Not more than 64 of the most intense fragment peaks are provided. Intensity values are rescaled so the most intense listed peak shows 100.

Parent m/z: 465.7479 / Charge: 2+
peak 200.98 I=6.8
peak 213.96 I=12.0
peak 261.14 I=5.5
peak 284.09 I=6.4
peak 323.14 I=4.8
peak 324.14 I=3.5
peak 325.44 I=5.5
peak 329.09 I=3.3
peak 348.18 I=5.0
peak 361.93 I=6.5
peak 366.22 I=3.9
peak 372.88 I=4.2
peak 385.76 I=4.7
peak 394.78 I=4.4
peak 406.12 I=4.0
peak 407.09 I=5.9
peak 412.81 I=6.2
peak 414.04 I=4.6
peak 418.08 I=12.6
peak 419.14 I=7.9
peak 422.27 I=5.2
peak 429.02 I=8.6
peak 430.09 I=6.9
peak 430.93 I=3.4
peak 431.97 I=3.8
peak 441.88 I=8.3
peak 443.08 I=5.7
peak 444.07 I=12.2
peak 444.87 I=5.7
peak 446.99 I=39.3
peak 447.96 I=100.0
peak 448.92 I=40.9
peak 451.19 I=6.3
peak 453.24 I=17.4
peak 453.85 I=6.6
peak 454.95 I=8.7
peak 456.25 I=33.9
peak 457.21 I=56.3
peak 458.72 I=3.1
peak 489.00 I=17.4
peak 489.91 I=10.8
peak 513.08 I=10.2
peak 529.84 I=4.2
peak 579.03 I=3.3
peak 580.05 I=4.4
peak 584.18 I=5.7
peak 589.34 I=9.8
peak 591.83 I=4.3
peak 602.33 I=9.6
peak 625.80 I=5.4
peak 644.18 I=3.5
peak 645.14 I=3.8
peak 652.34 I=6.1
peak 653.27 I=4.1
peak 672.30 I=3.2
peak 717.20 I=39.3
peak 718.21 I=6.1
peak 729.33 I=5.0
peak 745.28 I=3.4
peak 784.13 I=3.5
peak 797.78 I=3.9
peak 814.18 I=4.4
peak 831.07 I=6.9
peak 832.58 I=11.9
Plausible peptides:
1. VNDLAAAEK	almost certain, 99%
PTMs: none | Theoretical neutral mass: 929.4818 Da | Backbone bonds with an ion: 5 of 8 | Protein match: phosphoenolpyruvate carboxylase (KP509_20G053500, A0A8T2SG43) | Position in protein: 351-359 | Measured neutral mass: 929.481 Da
Peak assignments: 717.20 is y7; 456.25 is parent-H2O++; 489.00 is y5; 418.08 is y4; 213.96 is b2; 513.08 is b5; 602.33 is y6; 441.88 is b4; 718.21 is y7 13C; 814.18 is y8-NH3; 784.13 is b8

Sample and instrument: Origin (species): Ceratopteris richardii. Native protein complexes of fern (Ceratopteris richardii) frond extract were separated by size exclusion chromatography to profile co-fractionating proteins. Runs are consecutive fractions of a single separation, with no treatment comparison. Experimental condition: run type: fraction series; material: frond extract; extract: native extract, size exclusion chromatography. Enzyme used for proteolysis: trypsin. Tandem mass spectra were obtained on Orbitrap Fusion. MS2 resolution: low (0.5 m/z tolerance).